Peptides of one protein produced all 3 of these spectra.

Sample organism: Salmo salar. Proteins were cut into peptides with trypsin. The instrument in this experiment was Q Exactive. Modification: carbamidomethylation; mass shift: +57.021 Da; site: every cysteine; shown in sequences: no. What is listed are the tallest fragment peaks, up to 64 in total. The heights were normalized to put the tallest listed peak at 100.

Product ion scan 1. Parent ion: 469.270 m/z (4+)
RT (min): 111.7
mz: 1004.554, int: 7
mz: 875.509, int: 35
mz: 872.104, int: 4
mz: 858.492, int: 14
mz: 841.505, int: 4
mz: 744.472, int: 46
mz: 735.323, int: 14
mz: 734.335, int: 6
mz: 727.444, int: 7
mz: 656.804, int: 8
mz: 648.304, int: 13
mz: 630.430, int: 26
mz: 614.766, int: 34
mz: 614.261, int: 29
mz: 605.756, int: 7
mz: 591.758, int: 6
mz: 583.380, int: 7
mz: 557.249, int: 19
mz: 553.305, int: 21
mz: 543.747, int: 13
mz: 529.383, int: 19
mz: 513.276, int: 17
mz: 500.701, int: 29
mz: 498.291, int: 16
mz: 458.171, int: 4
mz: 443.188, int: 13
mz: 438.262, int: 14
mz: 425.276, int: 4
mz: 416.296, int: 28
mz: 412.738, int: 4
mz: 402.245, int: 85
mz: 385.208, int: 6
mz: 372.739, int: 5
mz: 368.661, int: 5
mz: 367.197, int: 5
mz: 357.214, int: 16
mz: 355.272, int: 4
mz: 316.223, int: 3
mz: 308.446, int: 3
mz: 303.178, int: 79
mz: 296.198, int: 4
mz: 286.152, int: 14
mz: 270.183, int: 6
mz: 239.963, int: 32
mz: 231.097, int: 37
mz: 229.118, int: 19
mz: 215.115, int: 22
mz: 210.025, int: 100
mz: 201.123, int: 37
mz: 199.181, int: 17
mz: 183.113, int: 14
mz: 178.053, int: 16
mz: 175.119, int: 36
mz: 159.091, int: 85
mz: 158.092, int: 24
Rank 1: IKLDIWTEMNTLLRK
Confidence: 0.99
Peaks accounted for:
m/z 159.091: W immonium
m/z 744.472: y6
m/z 875.509: y7
m/z 416.296: y3
m/z 630.430: y5
m/z 553.305: y9++
m/z 529.383: y4
m/z 357.214: internal-KLD
m/z 438.262: y7++
m/z 858.492: y7-NH3
m/z 727.444: y6-NH3
m/z 583.380: b5
m/z 1004.554: y8
m/z 372.739: y6++
m/z 355.272: b3

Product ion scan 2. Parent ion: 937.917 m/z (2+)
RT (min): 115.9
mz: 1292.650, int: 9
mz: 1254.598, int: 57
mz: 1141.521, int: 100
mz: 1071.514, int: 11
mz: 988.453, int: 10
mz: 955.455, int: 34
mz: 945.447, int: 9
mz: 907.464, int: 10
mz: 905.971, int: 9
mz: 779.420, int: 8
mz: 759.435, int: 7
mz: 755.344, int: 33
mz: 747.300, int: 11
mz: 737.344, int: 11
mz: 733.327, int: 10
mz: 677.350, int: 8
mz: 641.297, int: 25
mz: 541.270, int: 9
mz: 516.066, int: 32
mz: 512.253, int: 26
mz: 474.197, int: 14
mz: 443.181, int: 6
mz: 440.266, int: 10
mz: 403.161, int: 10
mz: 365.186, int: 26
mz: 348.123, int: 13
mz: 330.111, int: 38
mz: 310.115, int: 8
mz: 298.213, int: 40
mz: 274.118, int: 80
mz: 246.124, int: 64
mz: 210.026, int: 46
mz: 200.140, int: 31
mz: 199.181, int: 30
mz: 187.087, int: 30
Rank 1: SWEAM(+15.99)LGESLNEFSMK
Confidence: 0.99
Peaks accounted for:
m/z 1141.521: y10
m/z 274.118: b2
m/z 246.124: a2
m/z 1254.598: y11
m/z 330.111: internal-EAM(+15.99)-H2O
m/z 955.455: y8
m/z 755.344: y6
m/z 365.186: y3
m/z 512.253: y4
m/z 641.297: y5
m/z 474.197: b4
m/z 348.123: internal-EAM(+15.99)
m/z 403.161: b3

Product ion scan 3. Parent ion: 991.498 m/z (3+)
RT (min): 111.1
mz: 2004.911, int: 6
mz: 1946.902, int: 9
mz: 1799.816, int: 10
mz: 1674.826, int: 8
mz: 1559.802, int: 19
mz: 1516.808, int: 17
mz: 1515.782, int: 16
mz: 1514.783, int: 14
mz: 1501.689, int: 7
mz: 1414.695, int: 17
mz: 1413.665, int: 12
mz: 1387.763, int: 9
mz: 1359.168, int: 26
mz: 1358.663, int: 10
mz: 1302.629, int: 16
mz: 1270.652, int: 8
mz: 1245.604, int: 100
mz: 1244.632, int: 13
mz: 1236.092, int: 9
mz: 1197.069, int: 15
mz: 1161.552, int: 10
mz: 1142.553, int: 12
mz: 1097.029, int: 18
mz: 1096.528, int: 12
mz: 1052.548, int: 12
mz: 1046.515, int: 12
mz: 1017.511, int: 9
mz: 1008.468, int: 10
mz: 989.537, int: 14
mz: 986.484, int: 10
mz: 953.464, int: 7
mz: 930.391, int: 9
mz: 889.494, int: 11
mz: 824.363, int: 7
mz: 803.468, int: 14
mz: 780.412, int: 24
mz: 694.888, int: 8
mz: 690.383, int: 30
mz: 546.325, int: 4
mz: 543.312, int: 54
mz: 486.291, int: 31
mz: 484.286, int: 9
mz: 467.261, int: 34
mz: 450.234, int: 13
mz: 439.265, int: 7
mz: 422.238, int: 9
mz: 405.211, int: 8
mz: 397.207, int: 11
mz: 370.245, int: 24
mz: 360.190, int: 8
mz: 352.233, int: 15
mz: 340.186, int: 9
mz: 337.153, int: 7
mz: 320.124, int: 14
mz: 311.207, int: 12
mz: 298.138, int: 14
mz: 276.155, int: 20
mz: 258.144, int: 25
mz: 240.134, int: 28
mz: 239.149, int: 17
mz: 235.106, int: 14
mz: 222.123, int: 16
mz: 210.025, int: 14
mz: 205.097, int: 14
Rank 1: KQLNPAETGEMVDGDRLEWLFGPLEK
Confidence: 0.99
Peaks accounted for:
m/z 543.312: y5
m/z 467.261: b4-NH3
m/z 486.291: y4
m/z 690.383: y6
m/z 240.134: b2-NH3
m/z 1359.168: y24++ 13C
m/z 258.144: y2-H2O
m/z 780.412: y13++
m/z 370.245: b3
m/z 276.155: y2
m/z 1559.802: y13
m/z 1097.029: y19++ 13C
m/z 239.149: b2-H2O
m/z 352.233: b3-H2O
m/z 205.097: internal-FG
m/z 989.537: y8
m/z 298.138: internal-PAE
m/z 803.468: y7
m/z 1096.528: y19++
m/z 1413.665: b13
m/z 397.207: internal-GPLE
m/z 1358.663: y24++
m/z 484.286: b4
m/z 1236.092: y22-H2O++
m/z 1017.511: y17++
m/z 340.186: internal-PLE
m/z 1387.763: y11
m/z 1674.826: y14

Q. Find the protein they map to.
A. Plasma protease C1 inhibitor isoform X1 (LOC106609962, A0ABM3F5N5).

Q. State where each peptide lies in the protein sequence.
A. KQLNPAETGEMVDGDRLEWLFGPLEK (157-182), SWEAMLGESLNEFSMK (248-263), IKLDIWTEMNTLLRK (515-529).

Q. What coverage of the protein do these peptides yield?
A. 57 of 612 residues; coverage 9%.